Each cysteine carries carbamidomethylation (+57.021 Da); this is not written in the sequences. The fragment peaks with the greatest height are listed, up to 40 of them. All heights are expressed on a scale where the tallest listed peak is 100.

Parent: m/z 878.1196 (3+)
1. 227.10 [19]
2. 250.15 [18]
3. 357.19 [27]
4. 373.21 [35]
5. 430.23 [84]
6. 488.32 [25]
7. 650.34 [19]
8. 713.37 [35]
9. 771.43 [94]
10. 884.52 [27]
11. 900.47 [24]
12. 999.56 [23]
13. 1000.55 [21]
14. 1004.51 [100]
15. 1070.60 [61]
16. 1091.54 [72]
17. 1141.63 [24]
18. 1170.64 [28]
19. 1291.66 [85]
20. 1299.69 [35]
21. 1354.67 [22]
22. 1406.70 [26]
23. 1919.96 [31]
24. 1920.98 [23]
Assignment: LRRGDDWTILDTVSPNLSYGPEK, probability 90%
Share of listed intensity explained: 54%
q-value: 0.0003
From protein: Argininosuccinate synthase (argG, A0ACD4B6H0)
Measured neutral mass: 2631.337 Da
Stretches of unproven order: L1-D6, W7-L10, T12-V13, P15-Y19, P21-K23
Fragment ions: 373.21 = y3 +PEK; 430.23 = y4 +G; 1004.51 = y9; 1091.54 = y10 +S; 1291.66 = y12 +TV; 1406.70 = y13 +D; 1919.96 = y17; 713.37 = b6; 357.19 = b6++; 227.10 = int. PE

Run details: The sample was obtained from Microbacterium sp. Recorded for this sample: strain: HG3. The digest was prepared with trypsin. Spectra were acquired on Q Exactive HF.